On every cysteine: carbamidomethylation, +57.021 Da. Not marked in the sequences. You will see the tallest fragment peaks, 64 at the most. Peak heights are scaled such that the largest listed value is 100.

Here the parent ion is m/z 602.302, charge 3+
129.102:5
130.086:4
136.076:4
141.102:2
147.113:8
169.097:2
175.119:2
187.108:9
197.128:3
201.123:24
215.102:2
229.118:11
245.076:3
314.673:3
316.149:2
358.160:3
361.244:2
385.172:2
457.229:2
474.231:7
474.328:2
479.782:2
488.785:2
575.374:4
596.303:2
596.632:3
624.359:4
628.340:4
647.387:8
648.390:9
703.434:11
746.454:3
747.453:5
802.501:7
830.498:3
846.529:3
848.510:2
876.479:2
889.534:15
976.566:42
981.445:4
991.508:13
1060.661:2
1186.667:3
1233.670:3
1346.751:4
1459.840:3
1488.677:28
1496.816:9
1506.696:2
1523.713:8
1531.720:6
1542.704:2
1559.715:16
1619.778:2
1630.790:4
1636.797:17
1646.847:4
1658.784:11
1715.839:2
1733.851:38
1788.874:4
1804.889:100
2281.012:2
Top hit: not identified

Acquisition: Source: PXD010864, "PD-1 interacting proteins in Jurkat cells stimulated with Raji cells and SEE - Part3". The biological material was derived from Homo sapiens. The sample: strain: Jurkat T cells with Raji B cells; material: cell lysate; extract: Strep-Tactin affinity purification of PD-1 complexes. The peptides result from digestion with trypsin. Acquisition instrument: Orbitrap Fusion Lumos. Multiply charged fragments may be listed at their singly charged m/z, since the data were charge-deconvoluted.